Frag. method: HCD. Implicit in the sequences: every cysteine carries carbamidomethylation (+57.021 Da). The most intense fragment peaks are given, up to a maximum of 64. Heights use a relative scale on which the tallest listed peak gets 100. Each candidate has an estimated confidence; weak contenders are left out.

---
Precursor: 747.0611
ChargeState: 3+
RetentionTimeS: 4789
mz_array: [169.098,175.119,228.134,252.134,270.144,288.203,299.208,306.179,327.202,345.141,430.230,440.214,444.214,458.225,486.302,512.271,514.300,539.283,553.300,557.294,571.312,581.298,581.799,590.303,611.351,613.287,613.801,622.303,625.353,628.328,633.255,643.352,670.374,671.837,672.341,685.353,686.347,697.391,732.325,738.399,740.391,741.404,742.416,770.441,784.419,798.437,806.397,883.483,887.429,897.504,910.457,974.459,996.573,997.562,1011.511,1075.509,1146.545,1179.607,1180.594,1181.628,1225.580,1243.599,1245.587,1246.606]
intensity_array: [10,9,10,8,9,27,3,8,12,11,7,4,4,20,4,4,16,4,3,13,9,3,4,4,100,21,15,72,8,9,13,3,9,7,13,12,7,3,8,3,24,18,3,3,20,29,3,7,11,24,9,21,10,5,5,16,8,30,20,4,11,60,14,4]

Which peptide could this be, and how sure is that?
ISGAEIVAGVVPATSM[Oxidation]EPPELR
Confidence in the match: near certain, 99%
Other possibilities: none in contention

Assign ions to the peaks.
169.098 (PA internal) | 175.119 (y1) | 228.134 (VAG internal) | 252.134 (PAT-H2O internal) | 270.144 (PAT internal) | 288.203 (y2) | 306.179 (y5^2) | 327.202 (VAGV internal) | 345.141 (SGAE internal) | 430.230 (a5) | 440.214 (b5-H2O) | 444.214 (y7^2) | 458.225 (b5) | 514.300 (y4) | 553.300 (b6-H2O) | 571.312 (b6) | 590.303 (y11-CH4SO^2) | 611.351 (y5) | 622.303 (y11^2) | 633.255 (PATSM[Oxidation]E internal) | 670.374 (b7) | 671.837 (y12^2) | 740.391 (y6) | 770.441 (a9) | 798.437 (b9) | 887.429 (y7) | 897.504 (b10) | 910.457 (y8-CH4SO) | 974.459 (y8) | 996.573 (b11) | 1011.511 (y20-NH3^2) | 1075.509 (y9) | 1146.545 (y10) | 1179.607 (y11-CH4SO) | 1225.580 (y11-H2O) | 1243.599 (y11)

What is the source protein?
Bromodomain-containing protein 8 (BRD8, Q9H0E9), residues 519 to 540.

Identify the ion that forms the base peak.
Peak at m/z 611.351, assigned y5: the last 5 residues (PPELR), charge 1+.

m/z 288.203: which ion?
At m/z 288.203 the ion is y2, which denotes the last 2 residues (LR), charge 1+.